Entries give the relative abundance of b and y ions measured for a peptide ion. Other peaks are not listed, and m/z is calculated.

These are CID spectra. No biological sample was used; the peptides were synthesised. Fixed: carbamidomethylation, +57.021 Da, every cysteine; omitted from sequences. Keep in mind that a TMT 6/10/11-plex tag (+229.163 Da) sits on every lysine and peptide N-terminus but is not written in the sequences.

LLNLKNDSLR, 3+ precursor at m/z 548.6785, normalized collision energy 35
MZ=175.119; rel_int=90; ann=y1 / MZ=288.203; rel_int=10; ann=y2 / MZ=343.254; rel_int=80; ann=b1 / MZ=375.235; rel_int=539; ann=y3 / MZ=456.338; rel_int=60; ann=b2 / MZ=481.285; rel_int=20; ann=y6^2 / MZ=490.262; rel_int=20; ann=y4 / MZ=520.865; rel_int=100; ann=b5^2 / MZ=537.827; rel_int=20; ann=y7^2 / MZ=570.381; rel_int=70; ann=b3
MZ=577.887; rel_int=60; ann=b6^2 / MZ=594.849; rel_int=30; ann=y8^2 / MZ=604.305; rel_int=20; ann=y5 / MZ=635.400; rel_int=999; ann=b7^2 / MZ=651.391; rel_int=110; ann=y9^2 / MZ=678.916; rel_int=220; ann=b8^2 / MZ=683.465; rel_int=20; ann=b4 / MZ=735.458; rel_int=240; ann=b9^2 / MZ=1040.723; rel_int=20; ann=b5

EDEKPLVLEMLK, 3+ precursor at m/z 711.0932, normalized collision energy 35
MZ=245.184; rel_int=14; ann=y2^2 / MZ=359.213; rel_int=205; ann=b1 / MZ=375.225; rel_int=96; ann=y4^2 / MZ=376.276; rel_int=452; ann=y1 / MZ=431.767; rel_int=96; ann=y5^2 / MZ=474.240; rel_int=561; ann=b2 / MZ=481.301; rel_int=205; ann=y6^2 / MZ=489.360; rel_int=397; ann=y2 / MZ=529.300; rel_int=137; ann=b5^2 / MZ=537.843; rel_int=27; ann=y7^2
MZ=585.842; rel_int=315; ann=b6^2 / MZ=586.370; rel_int=205; ann=y8^2 / MZ=603.282; rel_int=164; ann=b3 / MZ=620.400; rel_int=588; ann=y3 / MZ=635.376; rel_int=766; ann=b7^2 / MZ=691.918; rel_int=315; ann=b8^2 / MZ=749.443; rel_int=301; ann=y4 / MZ=756.440; rel_int=671; ann=b9^2 / MZ=764.999; rel_int=301; ann=y9^2 / MZ=821.960; rel_int=287; ann=b10^2
MZ=829.520; rel_int=999; ann=y10^2 / MZ=862.527; rel_int=424; ann=y5 / MZ=878.502; rel_int=219; ann=b11^2 / MZ=887.033; rel_int=287; ann=y11^2 / MZ=960.540; rel_int=55; ann=b4 / MZ=961.595; rel_int=150; ann=y6 / MZ=1057.593; rel_int=14; ann=b5 / MZ=1074.679; rel_int=14; ann=y7 / MZ=1170.677; rel_int=27; ann=b6 / MZ=1171.732; rel_int=164; ann=y8
MZ=1269.745; rel_int=14; ann=b7

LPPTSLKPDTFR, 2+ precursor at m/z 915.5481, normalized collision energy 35
MZ=343.254; rel_int=140; ann=b1 / MZ=423.235; rel_int=120; ann=y3 / MZ=635.315; rel_int=50; ann=y5 / MZ=638.407; rel_int=10; ann=b4 / MZ=647.372; rel_int=20; ann=y9^2 / MZ=695.898; rel_int=50; ann=y10^2 / MZ=704.434; rel_int=20; ann=b9^2 / MZ=744.425; rel_int=999; ann=y11^2 / MZ=828.492; rel_int=10; ann=b11^2 / MZ=838.524; rel_int=20; ann=b6
MZ=992.573; rel_int=20; ann=y6 / MZ=1105.657; rel_int=10; ann=y7 / MZ=1192.689; rel_int=20; ann=y8 / MZ=1195.781; rel_int=30; ann=b7 / MZ=1293.736; rel_int=20; ann=y9 / MZ=1390.789; rel_int=30; ann=y10 / MZ=1407.861; rel_int=90; ann=b9 / MZ=1487.842; rel_int=390; ann=y11 / MZ=1655.977; rel_int=10; ann=b11

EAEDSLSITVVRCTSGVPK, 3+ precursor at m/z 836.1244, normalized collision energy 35
MZ=315.213; rel_int=26; ann=y4^2 / MZ=358.729; rel_int=64; ann=y5^2 / MZ=359.213; rel_int=141; ann=b1 / MZ=376.276; rel_int=205; ann=y1 / MZ=430.250; rel_int=51; ann=b2 / MZ=473.328; rel_int=692; ann=y2 / MZ=489.268; rel_int=13; ann=y7^2 / MZ=559.292; rel_int=128; ann=b3 / MZ=567.319; rel_int=38; ann=y8^2 / MZ=572.397; rel_int=51; ann=y3
MZ=616.853; rel_int=38; ann=y9^2 / MZ=629.418; rel_int=102; ann=y4 / MZ=666.387; rel_int=51; ann=y10^2 / MZ=674.319; rel_int=538; ann=b4 / MZ=716.450; rel_int=141; ann=y5 / MZ=761.352; rel_int=128; ann=b5 / MZ=773.453; rel_int=77; ann=y12^2 / MZ=816.969; rel_int=141; ann=y13^2 / MZ=817.498; rel_int=371; ann=y6 / MZ=845.438; rel_int=26; ann=b13^2
MZ=873.511; rel_int=179; ann=y14^2 / MZ=874.436; rel_int=179; ann=b6 / MZ=895.961; rel_int=64; ann=b14^2 / MZ=917.027; rel_int=999; ann=y15^2 / MZ=939.477; rel_int=51; ann=b15^2 / MZ=961.468; rel_int=115; ann=b7 / MZ=967.988; rel_int=346; ann=b16^2 / MZ=974.540; rel_int=179; ann=y16^2 / MZ=977.529; rel_int=128; ann=y7 / MZ=1017.522; rel_int=512; ann=b17^2
MZ=1039.062; rel_int=90; ann=y17^2 / MZ=1066.049; rel_int=102; ann=b18^2 / MZ=1074.552; rel_int=359; ann=b8 / MZ=1133.630; rel_int=26; ann=y8 / MZ=1175.599; rel_int=871; ann=b9 / MZ=1232.698; rel_int=26; ann=y9 / MZ=1274.668; rel_int=26; ann=b10 / MZ=1331.767; rel_int=13; ann=y10 / MZ=1373.736; rel_int=26; ann=b11 / MZ=1432.814; rel_int=26; ann=y11

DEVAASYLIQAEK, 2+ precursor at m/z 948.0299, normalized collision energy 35
MZ=345.197; rel_int=340; ann=b1 / MZ=376.276; rel_int=460; ann=y1 / MZ=474.240; rel_int=849; ann=b2 / MZ=505.318; rel_int=280; ann=y2 / MZ=573.308; rel_int=729; ann=b3 / MZ=576.355; rel_int=519; ann=y3 / MZ=626.361; rel_int=20; ann=y9^2 / MZ=644.345; rel_int=879; ann=b4 / MZ=704.414; rel_int=679; ann=y4 / MZ=715.382; rel_int=799; ann=b5
MZ=802.414; rel_int=539; ann=b6 / MZ=817.498; rel_int=729; ann=y5 / MZ=930.582; rel_int=539; ann=y6 / MZ=965.478; rel_int=390; ann=b7 / MZ=1078.562; rel_int=999; ann=b8 / MZ=1093.646; rel_int=500; ann=y7 / MZ=1180.677; rel_int=839; ann=y8 / MZ=1191.646; rel_int=649; ann=b9 / MZ=1251.715; rel_int=599; ann=y9 / MZ=1319.704; rel_int=340; ann=b10
MZ=1322.752; rel_int=729; ann=y10 / MZ=1390.742; rel_int=180; ann=b11 / MZ=1421.820; rel_int=300; ann=y11 / MZ=1519.784; rel_int=240; ann=b12 / MZ=1550.863; rel_int=170; ann=y12

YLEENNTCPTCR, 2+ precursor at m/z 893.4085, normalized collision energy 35
MZ=335.150; rel_int=70; ann=y2 / MZ=393.234; rel_int=639; ann=b1 / MZ=436.197; rel_int=50; ann=y3 / MZ=454.689; rel_int=20; ann=y7^2 / MZ=506.318; rel_int=549; ann=b2 / MZ=533.250; rel_int=729; ann=y4 / MZ=576.232; rel_int=20; ann=y9^2 / MZ=635.360; rel_int=999; ann=b3 / MZ=693.281; rel_int=400; ann=y5 / MZ=697.295; rel_int=10; ann=y11^2
MZ=764.403; rel_int=879; ann=b4 / MZ=794.328; rel_int=330; ann=y6 / MZ=878.446; rel_int=360; ann=b5 / MZ=908.371; rel_int=290; ann=y7 / MZ=992.489; rel_int=360; ann=b6 / MZ=1022.414; rel_int=879; ann=y8 / MZ=1093.536; rel_int=400; ann=b7 / MZ=1151.457; rel_int=969; ann=y9 / MZ=1253.567; rel_int=959; ann=b8 / MZ=1280.499; rel_int=859; ann=y10
MZ=1350.620; rel_int=40; ann=b9 / MZ=1393.583; rel_int=909; ann=y11 / MZ=1451.667; rel_int=90; ann=b10 / MZ=1611.698; rel_int=300; ann=b11

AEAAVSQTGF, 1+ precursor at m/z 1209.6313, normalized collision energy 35
MZ=430.250; rel_int=270; ann=b2 / MZ=501.287; rel_int=380; ann=b3 / MZ=572.324; rel_int=799; ann=b4 / MZ=671.393; rel_int=999; ann=b5 / MZ=758.425; rel_int=380; ann=b6 / MZ=886.483; rel_int=539; ann=b7 / MZ=909.431; rel_int=10; ann=y9 / MZ=987.531; rel_int=659; ann=b8 / MZ=1044.552; rel_int=320; ann=b9

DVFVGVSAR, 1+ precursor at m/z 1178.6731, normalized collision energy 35
MZ=345.197; rel_int=10; ann=b1 / MZ=444.266; rel_int=30; ann=b2 / MZ=489.278; rel_int=10; ann=y5 / MZ=591.334; rel_int=80; ann=b3 / MZ=690.402; rel_int=80; ann=b4 / MZ=735.415; rel_int=30; ann=y7 / MZ=747.424; rel_int=110; ann=b5 / MZ=834.483; rel_int=999; ann=y8 / MZ=846.492; rel_int=130; ann=b6 / MZ=933.524; rel_int=70; ann=b7
MZ=1004.561; rel_int=70; ann=b8

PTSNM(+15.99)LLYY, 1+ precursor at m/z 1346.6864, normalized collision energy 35
MZ=428.271; rel_int=20; ann=b2 / MZ=515.303; rel_int=40; ann=b3 / MZ=629.346; rel_int=140; ann=b4 / MZ=776.381; rel_int=100; ann=b5 / MZ=889.465; rel_int=270; ann=b6 / MZ=1002.549; rel_int=649; ann=b7 / MZ=1165.612; rel_int=999; ann=b8